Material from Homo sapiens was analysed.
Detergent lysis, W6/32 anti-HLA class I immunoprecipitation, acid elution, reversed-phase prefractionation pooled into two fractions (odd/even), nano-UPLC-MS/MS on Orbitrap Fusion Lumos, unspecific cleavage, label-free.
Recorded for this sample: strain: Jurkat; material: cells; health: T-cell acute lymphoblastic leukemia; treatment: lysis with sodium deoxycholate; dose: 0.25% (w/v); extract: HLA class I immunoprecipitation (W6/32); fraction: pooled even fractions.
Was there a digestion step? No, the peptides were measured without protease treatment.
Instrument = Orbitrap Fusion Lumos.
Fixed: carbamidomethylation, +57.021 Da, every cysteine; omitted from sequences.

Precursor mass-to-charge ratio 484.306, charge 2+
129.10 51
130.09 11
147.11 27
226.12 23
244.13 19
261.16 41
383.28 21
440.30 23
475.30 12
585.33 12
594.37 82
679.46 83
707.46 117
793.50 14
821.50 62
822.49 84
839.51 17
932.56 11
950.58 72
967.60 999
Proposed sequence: RILGPGLNK
Estimated confidence: 99%
PTMs: none; Monoisotopic mass: 966.5974 Da; Explained intensity: 88%; Backbone bonds with an ion: 5 of 8; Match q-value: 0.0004
Annotated peaks:
m/z 147.11: y1
m/z 261.16: y2
m/z 585.33: y6
m/z 383.28: b3
m/z 440.30: b4
m/z 594.37: b6
m/z 707.46: b7
m/z 821.50: b8
m/z 129.10: y1-H2O
m/z 130.09: y1-NH3
m/z 244.13: y2-NH3
m/z 679.46: a7
m/z 793.50: a8
m/z 475.30: parent-H2O++
m/z 967.60: parent